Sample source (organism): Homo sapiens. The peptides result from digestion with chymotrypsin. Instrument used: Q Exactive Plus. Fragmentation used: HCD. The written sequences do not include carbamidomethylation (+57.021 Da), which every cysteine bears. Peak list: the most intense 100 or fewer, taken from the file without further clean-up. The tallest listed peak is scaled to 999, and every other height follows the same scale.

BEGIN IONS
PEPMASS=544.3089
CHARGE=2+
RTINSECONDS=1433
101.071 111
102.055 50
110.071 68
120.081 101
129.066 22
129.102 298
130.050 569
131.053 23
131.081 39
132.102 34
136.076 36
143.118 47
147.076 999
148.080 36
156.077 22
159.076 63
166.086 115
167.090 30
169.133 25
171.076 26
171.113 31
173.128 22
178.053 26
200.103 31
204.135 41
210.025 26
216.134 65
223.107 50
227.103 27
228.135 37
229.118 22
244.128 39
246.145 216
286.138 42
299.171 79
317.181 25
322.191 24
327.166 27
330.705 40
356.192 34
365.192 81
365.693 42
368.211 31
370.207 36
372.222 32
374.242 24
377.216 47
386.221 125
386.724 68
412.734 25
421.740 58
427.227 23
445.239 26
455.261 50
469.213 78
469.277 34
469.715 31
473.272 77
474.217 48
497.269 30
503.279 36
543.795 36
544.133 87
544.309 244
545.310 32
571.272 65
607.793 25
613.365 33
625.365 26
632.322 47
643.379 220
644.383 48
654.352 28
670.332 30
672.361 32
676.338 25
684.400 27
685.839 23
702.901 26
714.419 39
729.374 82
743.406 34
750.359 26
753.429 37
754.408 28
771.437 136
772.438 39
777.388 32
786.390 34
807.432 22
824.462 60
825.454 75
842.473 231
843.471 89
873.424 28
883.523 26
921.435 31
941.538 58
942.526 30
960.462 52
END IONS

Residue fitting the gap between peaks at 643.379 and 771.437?
The match is glutamine (Q): gap 128.058, residue mass 128.059.

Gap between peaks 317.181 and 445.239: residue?
Observed difference: 128.058. Matching residue: glutamine (Q). Residue mass: 128.059.

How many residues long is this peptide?
A total of 11 residues.

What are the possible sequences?
GTSKVAVQAVQ, 99%

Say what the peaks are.
147.076	y1
246.145	y2
317.181	y3
445.239	y4
714.419	y7
159.076	b2
473.272	b5
643.379	b7
322.191	b7++
771.437	b8
386.221	b8++
842.473	b9
421.740	b9++
941.538	b10
129.066	y1-H2O
130.050	y1-NH3
229.118	y2-NH3
299.171	y3-H2O
427.227	y4-H2O
356.192	b4-H2O
455.261	b5-H2O
228.135	b5-H2O++
625.365	b7-H2O
753.429	b8-H2O
754.408	b8-NH3
377.216	b8-H2O++
824.462	b9-H2O
412.734	b9-H2O++
131.081	a2
544.309	prec++
143.118	int(VA-CO)
171.113	int(VA)
200.103	int(QA)
216.134	int(SK)
370.207	int(AVQA)
101.071	imm. Q
131.053	y1-NH3 iso1
148.080	y1 iso1
386.724	b8++ iso1
644.383	b7 iso1
772.438	b8 iso1
843.471	b9 iso1

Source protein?
Guanylate kinase (GUK1, Q16774), residues 82 to 92.